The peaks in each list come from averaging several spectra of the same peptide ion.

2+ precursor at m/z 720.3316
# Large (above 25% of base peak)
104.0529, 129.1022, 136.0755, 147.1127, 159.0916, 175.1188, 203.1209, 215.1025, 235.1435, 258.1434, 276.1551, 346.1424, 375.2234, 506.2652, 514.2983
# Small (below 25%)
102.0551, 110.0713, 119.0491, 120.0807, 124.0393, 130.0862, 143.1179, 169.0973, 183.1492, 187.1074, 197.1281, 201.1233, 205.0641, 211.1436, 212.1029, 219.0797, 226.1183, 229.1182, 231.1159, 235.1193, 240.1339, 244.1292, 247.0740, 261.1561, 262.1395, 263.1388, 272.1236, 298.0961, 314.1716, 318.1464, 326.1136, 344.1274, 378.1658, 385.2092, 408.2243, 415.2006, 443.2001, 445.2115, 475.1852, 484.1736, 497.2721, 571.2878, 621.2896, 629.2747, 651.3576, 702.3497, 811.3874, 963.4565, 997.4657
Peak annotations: 175.1188 (y1) | 514.2983 (y4) | 651.3576 (y5) | 811.3874 (y6) | 997.4657 (y7) | 344.1274 (b3) | 443.2001 (b4) | 629.2747 (b5) | 497.2721 (y4-17) | 326.1136 (b3-18) | 415.2006 (a4) | 102.0551 (Imm-E) | 110.0713 (Imm-H) | 159.0916 (Imm-W)
Proposed peptide: C[Pyro-carbamidomethyl]SLVWC[Carbamidomethyl]HPLER
Chance of being right: 99%
Modifications: cyclised carbamidomethylation on C1 and carbamidomethylation on C6 | Monoisotopic mass: 1438.6486 Da | Organism: Escherichia coli | Order not fixed by the main ion series: C1-L3, P8-E10

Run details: The sample was taken from Escherichia coli. Frag. method: HCD.